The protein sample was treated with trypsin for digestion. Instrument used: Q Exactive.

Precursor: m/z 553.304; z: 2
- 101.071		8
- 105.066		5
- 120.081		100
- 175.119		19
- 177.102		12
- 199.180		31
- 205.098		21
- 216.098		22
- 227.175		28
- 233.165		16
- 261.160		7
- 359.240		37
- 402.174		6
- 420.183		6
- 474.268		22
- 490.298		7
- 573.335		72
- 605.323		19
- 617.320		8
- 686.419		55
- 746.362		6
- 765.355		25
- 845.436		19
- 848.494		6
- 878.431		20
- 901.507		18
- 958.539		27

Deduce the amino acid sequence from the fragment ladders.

Precursor m/z = 553.304, charge = 2+, neutral mass = 1104.593 Da.

y ladder, starting at 19.018 for water plus a proton, read from the C-terminus:
y1 175.119: +156.101 = R
y3 359.240: +184.121 = perhaps A + L/I (order unknown)
y4 474.268: +115.028 = D
y5 573.335: +99.067 = V
y6 686.419: +113.084 = L/I
y8 901.507: +215.088 = perhaps N + T, or Q + S (order unknown)
y9 958.539: +57.032 = G
How far from the last y ion to MH+? 147.06 = F

b series, N-terminal residue first, counted from a proton (1.007):
b2 205.098: +204.091 = perhaps F + G (order unknown)
b4 420.183: +215.085 = perhaps N + T, or Q + S (order unknown)

Combined: FG(215.085 Da)LVD(184.121 Da)R. These steps give only the mass of each gap. Mass does not tell L from I, so L stands for either.

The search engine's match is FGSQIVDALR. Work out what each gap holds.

215.085 Da is SQ, whose residues add up to 215.091.
184.121 Da is AL, whose residues add up to 184.121.
The peptide's calculated mass is 1104.593 Da.

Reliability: firm, 99%
Peak assignments:
y(1)+	175.12
y(3)+	359.24
y(4)+	474.27
y(5)+	573.34
y(6)+	686.42
y(8)+	901.51
y(9)+	958.54
b(2)+	205.10
b(4)+	420.18
b(4)-H2O+	402.17
a(2)+	177.10
internal SQ	216.10
imm(Q)	101.07
imm(F)	120.08